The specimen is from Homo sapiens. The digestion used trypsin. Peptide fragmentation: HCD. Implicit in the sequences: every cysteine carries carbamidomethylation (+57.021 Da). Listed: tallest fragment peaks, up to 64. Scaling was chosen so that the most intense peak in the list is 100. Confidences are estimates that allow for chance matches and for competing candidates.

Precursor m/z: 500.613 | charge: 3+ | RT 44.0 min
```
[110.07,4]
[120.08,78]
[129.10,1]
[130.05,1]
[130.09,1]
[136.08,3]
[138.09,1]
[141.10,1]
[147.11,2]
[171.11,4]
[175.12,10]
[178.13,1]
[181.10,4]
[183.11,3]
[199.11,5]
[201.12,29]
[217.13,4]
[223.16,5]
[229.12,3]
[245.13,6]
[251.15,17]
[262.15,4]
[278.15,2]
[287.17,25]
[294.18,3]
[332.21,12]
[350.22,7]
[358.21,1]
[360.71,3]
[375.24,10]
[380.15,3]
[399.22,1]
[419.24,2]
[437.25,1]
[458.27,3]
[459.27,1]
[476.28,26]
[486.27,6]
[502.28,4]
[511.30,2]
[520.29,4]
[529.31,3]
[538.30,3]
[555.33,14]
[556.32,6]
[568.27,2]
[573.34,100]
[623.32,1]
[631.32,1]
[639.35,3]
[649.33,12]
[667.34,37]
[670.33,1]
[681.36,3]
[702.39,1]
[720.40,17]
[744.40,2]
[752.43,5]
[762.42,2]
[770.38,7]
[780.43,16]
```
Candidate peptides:
1) HLVSTEIFPTLSR (almost certain, 99%)
Modifications: none
Molecular formula: C68H110N18O20
Theoretical neutral mass: 1498.8144 Da
Bond coverage: 11 of 12
From protein: Minichromosome maintenance domain-containing protein 2 (MCMDC2, Q4G0Z9)
Protein positions: 373-385
Precursor neutral mass: 1498.817 Da
Fragment annotation: immonium H 110.07, immonium F 120.08, PT-CO internal 171.11, y1 175.12, PT-H2O internal 181.10, LS-H2O internal 183.11, PT internal 199.11, LS internal 201.12, a2 223.16, y2-NH3 245.13, b2 251.15, y2 262.15, y5^2 287.17, b3-H2O 332.21, b3 350.22, y3-NH3 358.21, y6^2 360.71, y3 375.24, PTLS internal 399.22, b4-H2O 419.24, b4 437.25, y4-H2O 458.27, y4 476.28, b5-H2O 520.29, b5 538.30, y5-H2O 555.33, y5 573.34, a6 639.35, b6-H2O 649.33, b6 667.34, y6-H2O 702.39, y6 720.40, a7 752.43, b7-H2O 762.42, b7 780.43